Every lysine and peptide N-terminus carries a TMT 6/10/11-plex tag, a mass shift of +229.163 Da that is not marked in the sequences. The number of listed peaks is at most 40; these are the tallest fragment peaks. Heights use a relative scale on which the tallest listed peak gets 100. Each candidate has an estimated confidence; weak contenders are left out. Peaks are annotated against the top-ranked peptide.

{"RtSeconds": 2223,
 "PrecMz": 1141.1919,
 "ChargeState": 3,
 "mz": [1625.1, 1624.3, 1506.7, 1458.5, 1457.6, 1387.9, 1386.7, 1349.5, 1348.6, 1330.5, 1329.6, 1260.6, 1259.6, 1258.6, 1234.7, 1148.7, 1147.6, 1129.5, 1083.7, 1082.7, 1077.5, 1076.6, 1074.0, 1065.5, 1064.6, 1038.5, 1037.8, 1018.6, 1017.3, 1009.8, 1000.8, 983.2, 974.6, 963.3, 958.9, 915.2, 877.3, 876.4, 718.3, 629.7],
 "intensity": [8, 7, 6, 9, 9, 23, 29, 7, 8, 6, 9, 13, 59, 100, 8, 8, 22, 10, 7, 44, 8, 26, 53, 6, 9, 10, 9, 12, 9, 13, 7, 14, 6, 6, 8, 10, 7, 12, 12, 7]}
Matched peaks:
1258.6,y10
629.7,y10++
1329.6,y11 +A
1386.7,y12 +G
1457.6,y13 +A
915.2,y17++
718.3,b5
876.4,b7 +SA
963.3,b8 +S
1076.6,b9 +L
1147.6,b10 +A
1234.7,b11 +S
1348.6,b12 +N
1506.7,b14 +GT
983.2,b19++
1018.6,b20++ +A
1082.7,b22++ +GA
1624.3,b31++
1074.0,b22-H2O++
877.3,b7 13C
1077.5,b9 13C
1148.7,b10 13C
1259.6,y10 13C
1330.5,y11 13C
1349.5,b12 13C
1458.5,y13 13C
Best match: DNSTASASLASNGTSGGQEAGAPEEEEDELLR 0.90
Calculated monoisotopic mass: 3420.5604 Da
Mass error: -1.9 ppm
Share of listed intensity explained: 78%
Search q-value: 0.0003
From protein: Remodeling and spacing factor 1 (RSF1, Q96T23)
Protein positions: 1396-1427
Taxon: Homo sapiens
Neutral mass: 3420.554 Da
Stretches of unproven order: D1-A5, S6-A7, G13-T14, G16-E19, P23-L31

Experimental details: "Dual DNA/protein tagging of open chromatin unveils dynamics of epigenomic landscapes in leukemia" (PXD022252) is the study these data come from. The sample was sourced from Homo sapiens. Conditions of this sample: material: nuclear lysate; extract: streptavidin enrichment of biotin-tagged chromatin proteins. Proteins were subjected to digestion with trypsin. Tandem mass spectra were obtained on LTQ Orbitrap by means of CID fragmentation. Fragments were measured at unit resolution, so match them within 0.5 m/z.